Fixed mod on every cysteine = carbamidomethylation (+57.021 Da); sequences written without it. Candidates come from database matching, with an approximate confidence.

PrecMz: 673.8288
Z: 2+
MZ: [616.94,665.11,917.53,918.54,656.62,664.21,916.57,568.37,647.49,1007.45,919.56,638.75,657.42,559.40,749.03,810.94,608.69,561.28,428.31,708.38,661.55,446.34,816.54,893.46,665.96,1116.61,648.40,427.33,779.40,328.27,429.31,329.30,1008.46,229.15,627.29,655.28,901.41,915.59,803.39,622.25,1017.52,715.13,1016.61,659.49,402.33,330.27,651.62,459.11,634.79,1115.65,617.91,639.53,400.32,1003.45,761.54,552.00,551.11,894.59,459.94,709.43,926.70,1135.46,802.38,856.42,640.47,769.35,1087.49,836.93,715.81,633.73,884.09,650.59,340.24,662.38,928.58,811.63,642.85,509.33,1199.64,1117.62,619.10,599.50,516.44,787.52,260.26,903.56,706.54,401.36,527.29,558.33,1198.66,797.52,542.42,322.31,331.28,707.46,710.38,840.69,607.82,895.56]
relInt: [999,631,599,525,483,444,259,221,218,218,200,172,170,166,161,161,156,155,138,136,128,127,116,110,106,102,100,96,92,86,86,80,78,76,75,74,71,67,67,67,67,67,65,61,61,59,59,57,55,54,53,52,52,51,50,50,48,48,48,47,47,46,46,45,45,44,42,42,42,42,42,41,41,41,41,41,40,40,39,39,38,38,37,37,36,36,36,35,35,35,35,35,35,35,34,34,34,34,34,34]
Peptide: NPQNNAFDWIK (prob. 99%)
Modified residues: none; Calculated mass: 1345.6415 Da; Matched intensity: 32%; Bond coverage: 8 of 10; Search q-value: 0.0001; Neutral mass: 1345.643 Da; Order not fixed by the main ion series: P2-Q3, I10-K11
Ion assignments: y2 260.26 | b3 340.24 | y3-18 428.31 | y3 446.34 | y9-18(2+) 559.40 | y4 561.28 | y9(2+) or b5 568.37 | y10(2+) 616.94 | b6-17 622.25 | precursor-18(2+) 665.11 | y5 708.38 | y5 iso1 709.43 | b7-17 769.35 | y6 779.40 | y7 893.46 | y7 iso1 894.59 | b8 901.41 | y8 1007.45 | y8 iso1 1008.46 | b9 1087.49

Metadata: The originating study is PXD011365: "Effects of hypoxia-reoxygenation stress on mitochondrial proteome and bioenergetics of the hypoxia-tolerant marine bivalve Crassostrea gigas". Source organism: Magallana gigas. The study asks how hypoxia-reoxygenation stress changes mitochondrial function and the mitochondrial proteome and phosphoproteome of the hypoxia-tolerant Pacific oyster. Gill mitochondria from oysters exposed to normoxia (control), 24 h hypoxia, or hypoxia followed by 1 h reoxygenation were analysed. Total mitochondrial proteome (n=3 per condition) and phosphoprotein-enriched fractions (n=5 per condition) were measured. Sample details: material: gill mitochondria; extract: phosphoprotein-enriched mitochondrial proteins. Enzymatic digestion was performed using trypsin. Low-resolution MS/MS; allow 0.5 m/z on fragment masses.